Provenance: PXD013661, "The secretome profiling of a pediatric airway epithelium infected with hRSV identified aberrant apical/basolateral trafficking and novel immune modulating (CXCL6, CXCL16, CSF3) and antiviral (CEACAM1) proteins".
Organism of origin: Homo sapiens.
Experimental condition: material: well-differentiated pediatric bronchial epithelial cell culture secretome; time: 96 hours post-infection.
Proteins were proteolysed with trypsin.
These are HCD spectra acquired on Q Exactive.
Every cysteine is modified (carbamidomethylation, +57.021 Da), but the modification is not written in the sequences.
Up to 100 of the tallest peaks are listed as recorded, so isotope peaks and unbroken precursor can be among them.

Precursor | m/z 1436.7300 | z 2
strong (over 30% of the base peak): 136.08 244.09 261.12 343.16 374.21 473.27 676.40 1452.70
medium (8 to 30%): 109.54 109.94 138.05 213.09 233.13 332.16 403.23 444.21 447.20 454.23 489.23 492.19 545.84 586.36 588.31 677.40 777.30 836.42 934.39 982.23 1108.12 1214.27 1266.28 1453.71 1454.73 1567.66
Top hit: NEVTYDPYLVLIPDVAAYCPAYVVK
Conf.: highly likely, 90%
Runners-up: none
PTMs: only the fixed ones; Calculated mass: 2871.4405 Da; Matched intensity: 73%; Backbone bonds with an ion: 5 of 24; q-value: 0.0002; From protein: IgGFc-binding protein (FCGBP, Q9Y6R7); Protein positions: 325-349; Species: Homo sapiens; Precursor neutral mass: 2871.445 Da; Residues whose order the peaks leave open: N1-E2, Y5-I12, P13-C19, P20-K25
Peak annotations: imm Y 136.08, internal-DP 213.09, internal-PY-CO 233.13, b2 244.09, internal-PY 261.12, internal-PAY 332.16, b3 343.16, internal-PYL 374.21, b4 444.21, internal-PYLV 473.27, internal-DPYL 489.23, internal-AYCP 492.19, internal-PYLVL 586.36, y6 676.40, y6+i 677.40, y13 1452.70, y13+i 1453.71, y13+2i 1454.73